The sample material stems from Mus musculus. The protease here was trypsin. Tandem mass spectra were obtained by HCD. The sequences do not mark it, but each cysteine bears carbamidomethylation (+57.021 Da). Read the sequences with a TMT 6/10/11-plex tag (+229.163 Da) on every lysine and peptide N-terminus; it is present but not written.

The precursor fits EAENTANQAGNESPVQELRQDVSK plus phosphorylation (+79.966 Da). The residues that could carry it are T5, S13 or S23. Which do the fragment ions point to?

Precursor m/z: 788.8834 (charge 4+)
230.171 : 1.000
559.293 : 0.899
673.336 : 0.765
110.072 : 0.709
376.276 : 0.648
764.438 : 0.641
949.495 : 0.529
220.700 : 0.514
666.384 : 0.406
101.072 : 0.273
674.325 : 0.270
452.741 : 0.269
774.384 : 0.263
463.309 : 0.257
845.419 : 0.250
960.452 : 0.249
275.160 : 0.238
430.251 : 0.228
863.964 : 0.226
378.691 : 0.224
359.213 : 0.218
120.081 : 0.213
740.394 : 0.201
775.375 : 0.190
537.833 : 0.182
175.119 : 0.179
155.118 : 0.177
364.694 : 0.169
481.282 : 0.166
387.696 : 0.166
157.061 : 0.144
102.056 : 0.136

The location is S13: EAENTANQAGNES[Phospho]PVQELRQDVSK. The evidence from b5 at 774.384 and b6 at 845.419 fits S13 and not T5. Looking at y2 at 463.309, y9^2 at 666.384 and y11^2 at 764.438, the match is with S13, not with S23.

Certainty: 90%
Assignments:
101.072 → imm Q
102.056 → imm E
230.171 → intact tag
359.213 → b1
376.276 → y1
430.251 → b2
463.309 → y2
481.282 → y6^2
537.833 → y7^2
559.293 → b3
666.384 → y9^2
673.336 → b4
764.438 → y11^2
774.384 → b5
845.419 → b6